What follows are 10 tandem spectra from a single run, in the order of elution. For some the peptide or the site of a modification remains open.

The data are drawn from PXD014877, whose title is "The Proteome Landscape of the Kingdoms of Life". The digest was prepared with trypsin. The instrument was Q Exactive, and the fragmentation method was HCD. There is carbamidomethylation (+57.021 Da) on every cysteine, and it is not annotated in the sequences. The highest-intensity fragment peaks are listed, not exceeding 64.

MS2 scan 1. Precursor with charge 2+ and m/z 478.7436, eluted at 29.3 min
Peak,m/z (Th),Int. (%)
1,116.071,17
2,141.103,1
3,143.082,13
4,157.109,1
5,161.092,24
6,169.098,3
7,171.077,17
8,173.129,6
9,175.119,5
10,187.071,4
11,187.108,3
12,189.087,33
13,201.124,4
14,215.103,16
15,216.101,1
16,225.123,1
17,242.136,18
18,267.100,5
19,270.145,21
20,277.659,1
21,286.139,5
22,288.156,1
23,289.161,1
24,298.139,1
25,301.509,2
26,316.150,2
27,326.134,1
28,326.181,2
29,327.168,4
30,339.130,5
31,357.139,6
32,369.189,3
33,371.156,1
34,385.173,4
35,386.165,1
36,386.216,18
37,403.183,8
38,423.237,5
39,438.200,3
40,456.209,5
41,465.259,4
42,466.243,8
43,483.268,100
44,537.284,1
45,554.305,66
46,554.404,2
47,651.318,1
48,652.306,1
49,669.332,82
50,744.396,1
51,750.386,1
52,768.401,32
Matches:
* STVDAPPGGR (0.99)
Formula: C39H65N13O15
Explained intensity: 87%
Backbone bonds with an ion: 7 of 9
Observed mass: 955.473 Da
Stretches of unproven order: S1-T2
Peak assignments: y1 175.119 | y3 289.161 | y4 386.216 | y5 483.268 | y5²⁺ 242.136 | y6 554.305 | y6²⁺ 277.659 | y7 669.332 | y8 768.401 | b2 189.087 | b3 288.156 | b4 403.183 | y1-H2O 157.109 | y4-NH3 369.189 | y5-NH3 466.243 | y6-NH3 537.284 | y7-H2O 651.318 | y7-NH3 652.306 | y8-H2O 750.386 | b2-H2O 171.077 | b3-H2O 270.145 | b4-H2O 385.173 | b5-H2O 456.209 | a2 161.092 | internal AP-CO 141.103 | internal AP 169.098 | internal TV-CO 173.129 | internal DA 187.071 | internal VD-CO 187.108 | internal TV 201.124 | internal VD 215.103 | internal VDA 286.139 | internal TVD-H2O 298.139 | internal TVD 316.150

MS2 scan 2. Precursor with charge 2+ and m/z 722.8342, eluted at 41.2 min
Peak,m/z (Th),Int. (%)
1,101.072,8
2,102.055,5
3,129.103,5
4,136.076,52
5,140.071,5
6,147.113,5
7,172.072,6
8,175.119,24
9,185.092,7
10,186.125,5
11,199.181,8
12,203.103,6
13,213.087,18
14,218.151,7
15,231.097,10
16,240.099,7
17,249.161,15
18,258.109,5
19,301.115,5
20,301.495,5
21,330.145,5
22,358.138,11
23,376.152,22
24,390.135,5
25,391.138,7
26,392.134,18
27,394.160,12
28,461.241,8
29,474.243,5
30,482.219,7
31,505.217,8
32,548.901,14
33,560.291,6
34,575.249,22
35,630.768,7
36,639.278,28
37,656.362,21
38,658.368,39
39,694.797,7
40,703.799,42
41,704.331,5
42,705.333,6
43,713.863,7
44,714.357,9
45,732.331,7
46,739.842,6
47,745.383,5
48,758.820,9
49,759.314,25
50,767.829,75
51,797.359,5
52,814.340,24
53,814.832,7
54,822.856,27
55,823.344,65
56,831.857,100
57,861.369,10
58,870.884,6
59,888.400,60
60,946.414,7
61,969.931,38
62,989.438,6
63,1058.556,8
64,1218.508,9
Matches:
* LLNDQEEEGNQR (0.90)
Formula: C57H93N19O25
Explained intensity: 8%
Backbone bonds with an ion: 6 of 11
Observed mass: 1443.654 Da
Stretches of unproven order: N3-D4, G9-Q11
Peak assignments: y1 175.119 | y4 474.243 | y6 732.331 | y7 861.369 | y8 989.438 | y10 1218.508 | a2 199.181 | immonium Q 101.072 | immonium E 102.055

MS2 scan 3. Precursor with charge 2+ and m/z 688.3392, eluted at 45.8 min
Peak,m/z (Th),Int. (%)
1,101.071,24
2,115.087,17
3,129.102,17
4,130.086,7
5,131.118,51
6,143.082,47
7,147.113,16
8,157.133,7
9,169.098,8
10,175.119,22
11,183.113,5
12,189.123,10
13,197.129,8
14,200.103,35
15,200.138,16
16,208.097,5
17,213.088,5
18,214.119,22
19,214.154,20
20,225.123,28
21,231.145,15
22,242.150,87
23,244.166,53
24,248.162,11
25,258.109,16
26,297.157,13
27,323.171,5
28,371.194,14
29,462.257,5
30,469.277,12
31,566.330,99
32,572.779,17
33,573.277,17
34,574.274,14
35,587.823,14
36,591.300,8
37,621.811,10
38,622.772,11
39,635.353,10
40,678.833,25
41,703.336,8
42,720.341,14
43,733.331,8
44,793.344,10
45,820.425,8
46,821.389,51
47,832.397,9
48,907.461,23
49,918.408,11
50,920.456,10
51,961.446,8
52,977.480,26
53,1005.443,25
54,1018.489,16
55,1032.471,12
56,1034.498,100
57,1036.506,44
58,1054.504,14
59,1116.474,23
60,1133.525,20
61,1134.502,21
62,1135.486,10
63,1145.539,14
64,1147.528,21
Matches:
* AAAQGGVTEEDVTK (0.99)
Formula: C56H94N16O24
Explained intensity: 33%
Backbone bonds with an ion: 11 of 13
Observed mass: 1374.664 Da
Stretches of unproven order: D11-V12
Peak assignments: y1 147.113 | y2 248.162 | y4 462.257 | y5 591.300 | y6 720.341 | y7 821.389 | y8 920.456 | y9 977.480 | y10 1034.498 | b2 143.082 | b3 214.119 | y1-H2O 129.102 | y1-NH3 130.086 | y5-NH3 574.274 | y11-NH3 1145.539 | y11-H2O²⁺ 572.779 | a2 115.087 | immonium Q 101.071 | y11-H2O²⁺ iso1 573.277

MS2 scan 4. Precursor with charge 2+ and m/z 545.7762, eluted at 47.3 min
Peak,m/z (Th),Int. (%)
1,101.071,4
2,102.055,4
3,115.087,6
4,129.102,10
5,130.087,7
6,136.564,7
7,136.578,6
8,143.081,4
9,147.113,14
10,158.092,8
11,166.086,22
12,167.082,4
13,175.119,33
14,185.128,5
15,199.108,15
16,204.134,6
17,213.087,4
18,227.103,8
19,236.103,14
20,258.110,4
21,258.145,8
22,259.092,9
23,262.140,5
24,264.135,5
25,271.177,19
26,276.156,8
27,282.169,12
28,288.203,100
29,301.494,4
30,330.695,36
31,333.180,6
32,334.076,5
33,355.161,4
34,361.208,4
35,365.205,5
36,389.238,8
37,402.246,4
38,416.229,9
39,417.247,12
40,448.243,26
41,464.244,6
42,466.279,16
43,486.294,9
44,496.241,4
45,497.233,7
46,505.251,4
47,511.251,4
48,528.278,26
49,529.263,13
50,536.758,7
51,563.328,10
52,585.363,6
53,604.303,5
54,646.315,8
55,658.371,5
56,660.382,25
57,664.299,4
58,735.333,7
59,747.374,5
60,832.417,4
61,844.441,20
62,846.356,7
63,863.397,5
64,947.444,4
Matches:
* VM[+15.9949]GEATPLEK (0.90)
Formula: C46H79N11O17S
Explained intensity: 15%
Backbone bonds with an ion: 7 of 9
Observed mass: 1089.538 Da
Stretches of unproven order: G3-E4, A5-T6
Peak assignments: y1 147.113 | y2 276.156 | y3 389.238 | y4 486.294 | y6 658.371 | y8 844.441 | y9²⁺ 496.241 | y1-H2O 129.102 | y1-NH3 130.087 | y2-H2O 258.145 | y9-CH4SO²⁺ 464.244 | immonium E 102.055

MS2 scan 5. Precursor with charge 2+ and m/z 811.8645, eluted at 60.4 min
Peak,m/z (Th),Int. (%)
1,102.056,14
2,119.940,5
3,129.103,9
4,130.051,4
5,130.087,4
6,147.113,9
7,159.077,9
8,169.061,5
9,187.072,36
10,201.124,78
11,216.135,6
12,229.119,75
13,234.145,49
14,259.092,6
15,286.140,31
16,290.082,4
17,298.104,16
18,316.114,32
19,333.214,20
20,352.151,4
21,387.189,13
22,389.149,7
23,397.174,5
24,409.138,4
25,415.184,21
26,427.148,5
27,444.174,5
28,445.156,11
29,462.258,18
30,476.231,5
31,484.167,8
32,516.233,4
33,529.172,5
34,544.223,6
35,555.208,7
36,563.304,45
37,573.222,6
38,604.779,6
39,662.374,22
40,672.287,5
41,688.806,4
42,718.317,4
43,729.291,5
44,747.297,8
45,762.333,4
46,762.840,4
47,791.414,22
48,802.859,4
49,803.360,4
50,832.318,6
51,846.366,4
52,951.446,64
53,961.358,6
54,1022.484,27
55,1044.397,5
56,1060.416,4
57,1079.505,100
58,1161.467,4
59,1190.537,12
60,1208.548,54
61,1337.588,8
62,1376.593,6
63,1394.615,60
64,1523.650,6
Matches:
* VEGEEGACEVTEVSK (0.99)
Formula: C65H107N17O29S
Explained intensity: 92%
Backbone bonds with an ion: 14 of 14
Observed mass: 1621.714 Da
Stretches of unproven order: none
Peak assignments: y1 147.113 | y2 234.145 | y3 333.214 | y4 462.258 | y5 563.304 | y6 662.374 | y7 791.414 | y8 951.446 | y8²⁺ 476.231 | y9 1022.484 | y10 1079.505 | y11 1208.548 | y11²⁺ 604.779 | y12 1337.588 | y13 1394.615 | y14 1523.650 | y14²⁺ 762.333 | b2 229.119 | b3 286.140 | b4 415.184 | b5 544.223 | b7 672.287 | b8 832.318 | b9 961.358 | b11 1161.467 | y1-H2O 129.103 | y1-NH3 130.087 | y2-H2O 216.135 | y11-H2O 1190.537 | y13-H2O 1376.593 | y13-H2O²⁺ 688.806 | b4-H2O 397.174 | a2 201.124 | a4 387.189 | a5 516.233 | precursor-H2O²⁺ 802.859 | precursor-NH3²⁺ 803.360 | internal EG-CO 159.077 | internal EG-H2O 169.061 | internal EG 187.072 | internal EE 259.092 | internal CE 290.082 | internal EGE-H2O 298.104 | internal EGE 316.114 | internal CEV 389.149 | internal EGEE 445.156 | immonium E 102.056 | y14²⁺ iso1 762.840

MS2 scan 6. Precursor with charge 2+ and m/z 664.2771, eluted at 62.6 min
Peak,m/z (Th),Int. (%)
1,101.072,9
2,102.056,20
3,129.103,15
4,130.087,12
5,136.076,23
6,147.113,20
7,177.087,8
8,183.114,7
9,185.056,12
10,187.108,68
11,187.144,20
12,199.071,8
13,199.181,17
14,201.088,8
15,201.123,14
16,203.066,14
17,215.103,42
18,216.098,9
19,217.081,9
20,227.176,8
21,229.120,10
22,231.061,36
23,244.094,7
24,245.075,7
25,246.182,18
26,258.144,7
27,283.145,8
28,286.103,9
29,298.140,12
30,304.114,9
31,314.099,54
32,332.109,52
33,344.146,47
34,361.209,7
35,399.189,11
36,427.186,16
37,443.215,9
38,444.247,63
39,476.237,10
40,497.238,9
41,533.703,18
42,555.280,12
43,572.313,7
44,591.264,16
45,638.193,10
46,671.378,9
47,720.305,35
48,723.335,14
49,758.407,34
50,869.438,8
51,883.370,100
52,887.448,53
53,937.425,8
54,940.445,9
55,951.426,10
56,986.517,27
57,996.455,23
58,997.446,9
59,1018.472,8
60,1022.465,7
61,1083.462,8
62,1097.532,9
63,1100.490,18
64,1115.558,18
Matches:
* DDTLYEDDDVK (0.45)
* DDTIYEDDDVK (0.45)
Observed mass: 1326.540 Da
Peak assignments, taking the likeliest candidate: y1 147.113 | y2 246.182 | y3 361.209 | y4 476.237 | y5 591.264 | y6 720.305 | y7 883.370 | y8 996.455 | b2 231.061 | b3 332.109 | y1-H2O 129.103 | y1-NH3 130.087 | b3-H2O 314.099 | b4-H2O 427.186 | a2 203.066 | a3 304.114 | immonium E 102.056 | immonium Y 136.076

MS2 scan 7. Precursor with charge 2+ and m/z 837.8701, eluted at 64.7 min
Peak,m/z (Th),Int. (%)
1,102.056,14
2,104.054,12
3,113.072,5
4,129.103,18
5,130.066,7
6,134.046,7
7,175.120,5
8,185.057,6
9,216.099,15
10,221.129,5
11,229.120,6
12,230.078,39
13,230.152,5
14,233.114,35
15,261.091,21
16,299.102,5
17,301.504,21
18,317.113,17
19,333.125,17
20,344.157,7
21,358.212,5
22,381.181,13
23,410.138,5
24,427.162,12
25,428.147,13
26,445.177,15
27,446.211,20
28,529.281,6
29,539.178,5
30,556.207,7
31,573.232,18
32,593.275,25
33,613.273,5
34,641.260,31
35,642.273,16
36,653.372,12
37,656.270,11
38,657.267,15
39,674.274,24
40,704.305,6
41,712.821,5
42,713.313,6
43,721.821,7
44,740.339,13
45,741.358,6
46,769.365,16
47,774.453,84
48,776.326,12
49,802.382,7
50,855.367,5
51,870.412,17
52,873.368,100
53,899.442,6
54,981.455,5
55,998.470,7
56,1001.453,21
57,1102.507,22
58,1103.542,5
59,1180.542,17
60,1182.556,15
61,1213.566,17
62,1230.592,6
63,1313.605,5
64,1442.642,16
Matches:
* DNSQQTKPPGEMEVD (0.99)
Formula: C67H107N19O29S
Explained intensity: 59%
Backbone bonds with an ion: 11 of 14
Observed mass: 1673.726 Da
Stretches of unproven order: D1-N2, P9-E11
Peak assignments: y1 134.046 | y2 233.114 | y7 776.326 | y8 873.368 | y9 1001.453 | y10 1102.507 | y11 1230.592 | b2 230.078 | b3 317.113 | b4 445.177 | b5 573.232 | b6 674.274 | b7 802.382 | b8 899.442 | b11 1182.556 | b12 1313.605 | b13 1442.642 | b13²⁺ 721.821 | y8-H2O 855.367 | y11-NH3 1213.566 | b3-H2O 299.102 | b4-H2O 427.162 | b4-NH3 428.147 | b5-NH3 556.207 | b6-H2O 656.270 | b6-NH3 657.267 | b13-H2O²⁺ 712.821 | b13-NH3²⁺ 713.313 | internal SQ 216.099 | internal EV 229.120 | internal TK 230.152 | internal EM 261.091 | internal SQQ 344.157 | internal QTK 358.212 | internal PPGE 381.181 | immonium E 102.056 | immonium M 104.054

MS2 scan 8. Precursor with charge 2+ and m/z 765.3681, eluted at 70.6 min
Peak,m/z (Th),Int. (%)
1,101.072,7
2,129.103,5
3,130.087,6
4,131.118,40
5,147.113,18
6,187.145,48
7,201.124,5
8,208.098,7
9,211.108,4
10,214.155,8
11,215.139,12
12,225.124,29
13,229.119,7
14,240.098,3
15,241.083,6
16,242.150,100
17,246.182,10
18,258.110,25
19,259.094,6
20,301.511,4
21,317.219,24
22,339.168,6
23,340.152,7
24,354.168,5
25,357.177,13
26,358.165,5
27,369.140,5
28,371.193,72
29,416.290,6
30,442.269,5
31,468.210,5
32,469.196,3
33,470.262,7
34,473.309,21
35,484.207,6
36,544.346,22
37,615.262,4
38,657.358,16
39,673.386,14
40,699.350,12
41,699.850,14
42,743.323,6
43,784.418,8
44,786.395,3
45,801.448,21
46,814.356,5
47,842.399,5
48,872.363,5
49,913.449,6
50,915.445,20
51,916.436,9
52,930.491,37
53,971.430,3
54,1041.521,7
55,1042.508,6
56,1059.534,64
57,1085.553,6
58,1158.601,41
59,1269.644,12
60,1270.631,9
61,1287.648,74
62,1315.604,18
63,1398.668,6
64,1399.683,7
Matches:
* TIDDGIEEPTNTPK (0.90)
Formula: C64H104N16O27
Explained intensity: 16%
Backbone bonds with an ion: 6 of 13
Observed mass: 1528.722 Da
Stretches of unproven order: T1-I2, G5-I6, P9-P13
Peak assignments: y1 147.113 | y6 657.358 | y7 786.395 | y8 915.445 | y10 1085.553 | y12 1315.604 | b2 215.139 | y1-H2O 129.103 | y1-NH3 130.087 | b5-H2O 484.207 | a2 187.145
Apparently also in the isolation window: IQEVEEQEAGVAVK, charge 2, m/z 764.90; its peaks: b2 242.150 | y2 246.182 | y3 317.219 | b3 371.193 | y4 416.290 | b4 470.262 | y5 473.309 | y6 544.346 | y7 673.386 | y8 801.448 | y9 930.491 | y10 1059.534 | y11 1158.601 | y12 1287.648

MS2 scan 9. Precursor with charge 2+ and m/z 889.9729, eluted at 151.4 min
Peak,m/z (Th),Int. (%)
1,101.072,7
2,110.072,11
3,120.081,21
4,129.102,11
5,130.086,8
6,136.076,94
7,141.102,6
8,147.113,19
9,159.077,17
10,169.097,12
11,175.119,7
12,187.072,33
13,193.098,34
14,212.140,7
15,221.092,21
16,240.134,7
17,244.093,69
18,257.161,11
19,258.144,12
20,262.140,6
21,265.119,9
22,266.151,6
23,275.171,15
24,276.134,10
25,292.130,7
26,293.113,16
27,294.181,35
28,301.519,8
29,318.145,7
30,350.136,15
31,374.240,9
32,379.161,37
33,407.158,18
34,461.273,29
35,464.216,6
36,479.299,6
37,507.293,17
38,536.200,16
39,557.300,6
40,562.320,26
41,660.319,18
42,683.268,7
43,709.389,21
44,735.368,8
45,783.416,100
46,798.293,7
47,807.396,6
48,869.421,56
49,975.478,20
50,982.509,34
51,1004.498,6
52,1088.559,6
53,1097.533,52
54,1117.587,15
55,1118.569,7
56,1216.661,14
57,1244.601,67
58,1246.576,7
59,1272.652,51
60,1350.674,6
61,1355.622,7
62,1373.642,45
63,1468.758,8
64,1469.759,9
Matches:
* AAAPPVPSLPAFPTAEDK (0.99)
Formula: C82H127N19O25
Explained intensity: 29%
Backbone bonds with an ion: 10 of 17
Observed mass: 1777.931 Da
Stretches of unproven order: P5-V6, P7-S8, P10-A11, T14-E16
Peak assignments: y1 147.113 | y2 262.140 | y6 660.319 | y7 807.396 | y9 975.478 | y10 1088.559 | y12 1272.652 | y14 1468.758 | y15²⁺ 783.416 | b6 507.293 | b13 1216.661 | y1-H2O 129.102 | y1-NH3 130.086 | a6 479.299 | internal AAP 240.134 | internal APP 266.151 | internal PPV 294.181 | immonium F 120.081 | y14 iso1 1469.759
Apparently also in the isolation window: DAGYEFDICFTSVQK, charge 2, m/z 890.40; its peaks: b2 187.072 | b3 244.093 | y2 275.171 | y3 374.240 | b4 407.158 | y4 461.273 | b5 536.200 | y5 562.320 | b6 683.268 | y6 709.389 | b7 798.293 | y7 869.421 | y8 982.509 | y9 1097.533 | y10 1244.601 | y11 1373.642

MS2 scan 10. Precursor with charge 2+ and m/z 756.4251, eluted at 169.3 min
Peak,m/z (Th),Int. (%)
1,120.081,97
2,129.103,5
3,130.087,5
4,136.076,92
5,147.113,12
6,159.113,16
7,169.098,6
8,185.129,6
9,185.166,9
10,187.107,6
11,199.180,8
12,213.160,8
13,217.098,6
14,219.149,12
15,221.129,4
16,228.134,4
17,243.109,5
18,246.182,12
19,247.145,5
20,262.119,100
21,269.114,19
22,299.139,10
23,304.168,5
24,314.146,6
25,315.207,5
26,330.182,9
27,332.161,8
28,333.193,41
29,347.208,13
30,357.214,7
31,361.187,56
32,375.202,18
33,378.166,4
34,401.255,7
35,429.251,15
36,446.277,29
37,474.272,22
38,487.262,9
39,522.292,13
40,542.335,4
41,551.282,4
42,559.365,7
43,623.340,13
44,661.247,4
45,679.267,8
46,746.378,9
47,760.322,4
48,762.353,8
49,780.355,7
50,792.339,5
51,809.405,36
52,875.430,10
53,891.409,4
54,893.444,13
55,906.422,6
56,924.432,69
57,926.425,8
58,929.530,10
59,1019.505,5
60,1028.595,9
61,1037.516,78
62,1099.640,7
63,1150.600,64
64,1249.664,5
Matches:
* VANQAVEEILNIAK (0.90)
Formula: C66H114N18O22
Explained intensity: 4%
Backbone bonds with an ion: 4 of 13
Observed mass: 1510.836 Da
Stretches of unproven order: V1-Q4, E7-A13
Peak assignments: y1 147.113 | y8 929.530 | y9 1028.595 | y10 1099.640 | y1-H2O 129.103 | y1-NH3 130.087
Apparently also in the isolation window: GGFVLLDGETFEVK, charge 2, m/z 755.89; its peaks: y2 246.182 | b3 262.119 | b4 361.187 | b5 474.272 | y4 522.292 | y5 623.340 | y7 809.405 | y8 924.432 | y9 1037.516 | y10 1150.600 | y11 1249.664